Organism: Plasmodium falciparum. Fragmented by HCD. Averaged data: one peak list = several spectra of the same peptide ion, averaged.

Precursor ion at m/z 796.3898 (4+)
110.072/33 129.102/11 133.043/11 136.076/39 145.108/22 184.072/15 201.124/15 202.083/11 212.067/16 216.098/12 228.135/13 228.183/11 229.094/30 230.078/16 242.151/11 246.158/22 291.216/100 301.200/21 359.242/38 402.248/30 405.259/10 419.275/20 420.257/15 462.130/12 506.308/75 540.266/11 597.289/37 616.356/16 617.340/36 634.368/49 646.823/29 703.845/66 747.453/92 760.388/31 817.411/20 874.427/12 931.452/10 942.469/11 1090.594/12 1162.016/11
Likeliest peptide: (itraq4)-TIPQNEDHNVNINNNC(cam)ADDIIQSQK(itraq4)
P(correct): 99%
Modified residues: an iTRAQ 4-plex tag on the N-terminus, carbamidomethylation on C16 and an iTRAQ 4-plex tag on K25 | Elemental formula: C125[13C]6H212N40[15N]2O48S | Monoisotopic mass: 3181.5302 Da | Share of listed intensity explained: 83% | Bond coverage: 18 of 24 | Stretches of unproven order: P3-D7, C16-A17
Fragment assignments: y1 at 291.216 | y5 at 747.453 | y3 at 506.308 | b11 2+ at 703.845 | y4 at 634.368 | b2 at 359.242 | b9 2+ at 597.289 | y4-NH3 at 617.340 | immonium H at 110.072 | b12 2+ at 760.388 | internal NN at 229.094 | y2-NH3 at 402.248 | b10 2+ at 646.823 | b1 at 246.158 | tag ion at 145.108 | b13 2+ at 817.411 | y2 at 419.275 | y4-H2O at 616.356 | internal NI at 228.135 | y8 at 1090.594 | internal QS at 216.098 | b14 2+ at 874.427 | internal C(cam)ADD at 462.130 | immonium C(cam) at 133.043 | internal IQ at 242.151 | b8 2+ at 540.266 | b19 2+ at 1162.016 | b7 at 942.469 | b15 2+ at 931.452